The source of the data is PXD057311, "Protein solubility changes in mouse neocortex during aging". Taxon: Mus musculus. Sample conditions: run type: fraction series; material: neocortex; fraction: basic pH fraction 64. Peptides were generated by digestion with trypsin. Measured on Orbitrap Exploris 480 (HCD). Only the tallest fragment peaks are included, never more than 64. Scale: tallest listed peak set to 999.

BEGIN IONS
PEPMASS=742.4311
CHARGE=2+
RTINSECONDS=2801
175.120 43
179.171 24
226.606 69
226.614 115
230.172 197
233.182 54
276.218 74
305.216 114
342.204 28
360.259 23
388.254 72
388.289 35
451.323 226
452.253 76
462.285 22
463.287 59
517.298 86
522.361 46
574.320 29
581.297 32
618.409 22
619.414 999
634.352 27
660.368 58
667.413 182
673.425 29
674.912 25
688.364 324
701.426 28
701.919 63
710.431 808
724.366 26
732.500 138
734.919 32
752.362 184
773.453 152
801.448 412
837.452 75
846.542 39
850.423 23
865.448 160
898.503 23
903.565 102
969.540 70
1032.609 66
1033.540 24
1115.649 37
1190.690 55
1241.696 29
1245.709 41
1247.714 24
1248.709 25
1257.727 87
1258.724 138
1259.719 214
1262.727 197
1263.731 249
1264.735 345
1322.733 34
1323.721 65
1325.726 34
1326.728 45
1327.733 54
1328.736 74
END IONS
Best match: (tmtpro)-M(ox)EGNLPAK(tmtpro)
How sure: very strong, 99%
Next best: n/a
Modified residues: a TMTpro tag on the N-terminus, oxidation on M1 and a TMTpro tag on K8
Calculated monoisotopic mass: 1482.8361 Da
Precursor mass error: +7.7 ppm
Intensity explained: 56%
Bonds covered: 7 of 7
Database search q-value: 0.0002
Source protein: G protein-activated inward rectifier potassium channel 1 (Kcnj3, P63250)
Position in protein: 484-491
Observed mass: 1482.848 Da
Stretches of unproven order: none
Identified fragments: {"619.414": "y3", "710.431": "precursor-CH4SO(2+)", "801.448": "b5-CH4SO", "688.364": "b4-CH4SO", "451.323": "y1", "752.362": "b4", "865.448": "b5", "732.500": "y4", "305.216": "tag ion", "903.565": "y6", "517.298": "b2-CH4SO", "452.253": "b1", "837.452": "a5", "969.540": "b7-CH4SO", "1032.609": "y7", "522.361": "y2", "846.542": "y5", "581.297": "b2", "574.320": "b3-CH4SO", "724.366": "a4", "1033.540": "b7", "898.503": "b6-CH4SO"}